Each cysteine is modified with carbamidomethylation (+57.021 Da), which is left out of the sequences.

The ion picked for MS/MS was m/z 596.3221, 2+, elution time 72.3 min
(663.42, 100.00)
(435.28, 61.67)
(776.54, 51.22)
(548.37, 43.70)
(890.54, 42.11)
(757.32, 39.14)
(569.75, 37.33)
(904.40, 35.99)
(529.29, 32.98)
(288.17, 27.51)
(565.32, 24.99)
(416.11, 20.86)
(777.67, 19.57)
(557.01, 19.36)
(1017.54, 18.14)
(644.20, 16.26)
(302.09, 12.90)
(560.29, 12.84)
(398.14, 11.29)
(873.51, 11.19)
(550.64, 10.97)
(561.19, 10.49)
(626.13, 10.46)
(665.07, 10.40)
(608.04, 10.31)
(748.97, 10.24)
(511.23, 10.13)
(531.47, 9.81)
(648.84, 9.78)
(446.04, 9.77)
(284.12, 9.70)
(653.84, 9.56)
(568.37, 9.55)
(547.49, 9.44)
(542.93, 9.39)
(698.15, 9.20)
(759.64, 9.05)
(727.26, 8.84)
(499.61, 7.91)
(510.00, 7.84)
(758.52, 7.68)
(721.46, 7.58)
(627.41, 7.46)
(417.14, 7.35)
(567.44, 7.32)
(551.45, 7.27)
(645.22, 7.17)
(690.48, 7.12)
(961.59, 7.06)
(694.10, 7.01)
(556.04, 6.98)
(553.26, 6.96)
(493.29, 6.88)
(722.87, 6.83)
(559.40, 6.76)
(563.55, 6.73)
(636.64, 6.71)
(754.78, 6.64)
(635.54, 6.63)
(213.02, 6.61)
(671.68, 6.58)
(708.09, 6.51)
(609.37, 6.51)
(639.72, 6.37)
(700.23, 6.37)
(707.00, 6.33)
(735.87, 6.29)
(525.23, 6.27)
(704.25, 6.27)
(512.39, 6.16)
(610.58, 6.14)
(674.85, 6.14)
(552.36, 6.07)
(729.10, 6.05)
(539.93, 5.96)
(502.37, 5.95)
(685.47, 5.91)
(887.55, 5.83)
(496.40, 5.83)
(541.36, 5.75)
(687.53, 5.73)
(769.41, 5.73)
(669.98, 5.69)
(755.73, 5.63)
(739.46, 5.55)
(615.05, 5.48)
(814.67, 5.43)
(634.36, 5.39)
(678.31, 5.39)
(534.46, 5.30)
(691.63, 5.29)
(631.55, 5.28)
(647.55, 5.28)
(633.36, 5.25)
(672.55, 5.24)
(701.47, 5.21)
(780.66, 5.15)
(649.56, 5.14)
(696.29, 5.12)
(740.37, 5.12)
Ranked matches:
#1 [+27.9949]-TTANLDLFLR (90%)
Modifications: formylation on the N-terminus; Formula: C53H86N14O17; Mass error: +0.1 ppm; Share of listed intensity explained: 51%; Cleavages seen: 8 of 9; Stretches of unproven order: T1-T2
Fragment matches: y5 = 663.42, y3 = 435.28, y6 = 776.54, y4 = 548.37, y7 = 890.54, b7 = 757.32, b8 = 904.40, b5 = 529.29, y2 = 288.17, b4 = 416.11, y6 iso1 = 777.67, b9 = 1017.54, b6 = 644.20, b3 = 302.09, b4-18 = 398.14, y7-17 = 873.51, b5-18 = 511.23, y7^2 = 446.04, b3-18 = 284.12, b4 iso1 = 417.14, b6 iso1 = 645.22, y8 = 961.59, b2-18 = 213.02, b7-18 = 739.46

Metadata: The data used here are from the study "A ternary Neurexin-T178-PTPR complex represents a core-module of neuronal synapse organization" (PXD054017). Organisms in this study: Mus musculus and Rattus norvegicus. Recorded for this sample: material: brain membrane fraction; treatment: affinity purification with anti-RTN4R; method: Orbitrap Elite, CID top10. The sample was digested using trypsin. Expect fragment mass errors of up to 0.5 m/z.